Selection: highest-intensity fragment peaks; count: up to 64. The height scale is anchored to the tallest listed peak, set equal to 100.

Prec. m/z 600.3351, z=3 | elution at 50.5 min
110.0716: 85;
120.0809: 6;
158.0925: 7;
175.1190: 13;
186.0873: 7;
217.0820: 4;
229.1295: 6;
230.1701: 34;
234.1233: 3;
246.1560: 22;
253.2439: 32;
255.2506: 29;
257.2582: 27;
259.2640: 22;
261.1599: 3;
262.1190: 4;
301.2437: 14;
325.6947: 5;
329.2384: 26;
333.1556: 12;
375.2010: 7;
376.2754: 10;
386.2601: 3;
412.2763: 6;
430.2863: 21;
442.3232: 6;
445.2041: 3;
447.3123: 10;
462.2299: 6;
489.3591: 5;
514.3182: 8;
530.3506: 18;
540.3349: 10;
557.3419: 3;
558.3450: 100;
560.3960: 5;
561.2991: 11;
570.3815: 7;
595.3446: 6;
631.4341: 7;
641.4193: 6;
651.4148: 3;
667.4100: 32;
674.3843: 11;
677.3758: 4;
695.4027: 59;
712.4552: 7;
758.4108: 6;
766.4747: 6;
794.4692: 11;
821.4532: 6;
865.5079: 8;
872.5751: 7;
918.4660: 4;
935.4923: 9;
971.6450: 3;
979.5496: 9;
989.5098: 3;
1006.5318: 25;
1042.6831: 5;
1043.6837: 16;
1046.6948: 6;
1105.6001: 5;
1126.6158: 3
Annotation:
| m/z | ion |
|---|---|
| 376.2754 | y1 +K[TMT6plex] |
| 595.3446 | b3 +[TMT6plex]-FAF |
| 758.4108 | b4 +Y |
| 110.0716 | H immonium |
| 120.0809 | F immonium |
| 230.1701 | intact tag |
Putative peptide: [TMT6plex]-FAFYVEHAQTK[TMT6plex]
Conf.: probable
Other contenders: n/a
PTMs: a TMT 6/10/11-plex tag on the N-terminus and a TMT 6/10/11-plex tag on K11
Chemical formula: C80[13C]8H129N17[15N]2O21
Calculated monoisotopic mass: 1797.9820 Da
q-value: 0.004
Source protein: Peptide chain release factor 1 (KIW84_041984, A0A9D5AQ11)
Taxon: Pisum sativum
Observed mass: 1797.983 Da
Likely also present: [TMT6plex]-VTQHVANFLVSEAR (3+, m/z 600.67): y1 175.1190, y2 246.1560, y3 375.2010, b2 430.2863, y4 462.2299, b3 558.3450, y5 561.2991, y6 674.3843, b4 695.4027, b5 794.4692, y7 821.4532, b6 865.5079, y8 935.4923, b7 979.5496, y9 1006.5318, y10 1105.6001, b8 1126.6158

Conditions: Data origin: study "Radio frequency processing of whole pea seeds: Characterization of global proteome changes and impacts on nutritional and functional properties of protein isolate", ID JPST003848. Material from Lathyrus oleraceus subsp. oleraceus was analysed. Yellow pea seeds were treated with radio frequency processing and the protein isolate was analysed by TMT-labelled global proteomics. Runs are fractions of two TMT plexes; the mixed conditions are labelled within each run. Sample conditions: material: seed protein isolate. Protease for the digest: trypsin. Instrument of acquisition: Q Exactive.